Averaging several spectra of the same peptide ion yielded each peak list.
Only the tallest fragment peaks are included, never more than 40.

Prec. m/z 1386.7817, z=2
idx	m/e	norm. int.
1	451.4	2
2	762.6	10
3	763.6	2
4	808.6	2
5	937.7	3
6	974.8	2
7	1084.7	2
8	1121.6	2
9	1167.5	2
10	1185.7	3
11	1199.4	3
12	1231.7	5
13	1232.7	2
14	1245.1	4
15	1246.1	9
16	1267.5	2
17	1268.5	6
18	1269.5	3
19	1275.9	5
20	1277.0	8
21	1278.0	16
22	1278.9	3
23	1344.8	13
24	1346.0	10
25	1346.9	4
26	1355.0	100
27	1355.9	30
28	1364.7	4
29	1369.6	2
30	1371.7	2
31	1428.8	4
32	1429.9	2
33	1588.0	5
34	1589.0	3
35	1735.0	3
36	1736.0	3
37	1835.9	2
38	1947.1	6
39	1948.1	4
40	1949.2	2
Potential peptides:
#1 (itraq8)-AK(itraq8)EFFLGWFM(ox)EPLTK(itraq8) (firm)
Modifications: an iTRAQ 8-plex tag on the N-terminus, an iTRAQ 8-plex tag on K2, oxidation on M10 and an iTRAQ 8-plex tag on K15; Bonds covered: 11 of 14; From protein: Myrosinase 2 (TGG2, Q9C5C2); Residues: 307-321; Taxon: Arabidopsis thaliana; Order taken from the database: M10-E11, P12-T14
Peak labels: 451.4 -> y1, 762.6 -> y4, 763.6 -> y4 13C, 808.6 -> b2, 937.7 -> b3, 1084.7 -> b4, 1167.5 -> y7-H2O, 1185.7 -> y7, 1199.4 -> y14(2+), 1231.7 -> b5, 1232.7 -> b5 13C, 1344.8 -> b6, 1346.0 -> b6 13C, 1371.7 -> y8, 1428.8 -> y9, 1429.9 -> y9 13C, 1588.0 -> b8, 1589.0 -> b8 13C, 1735.0 -> b9, 1736.0 -> b9 13C, 1835.9 -> y12, 1947.1 -> y13-H2O

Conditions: Material from Arabidopsis thaliana was analysed. The experiment used CID for fragmentation. Low-resolution MS/MS; allow 0.5 m/z on fragment masses.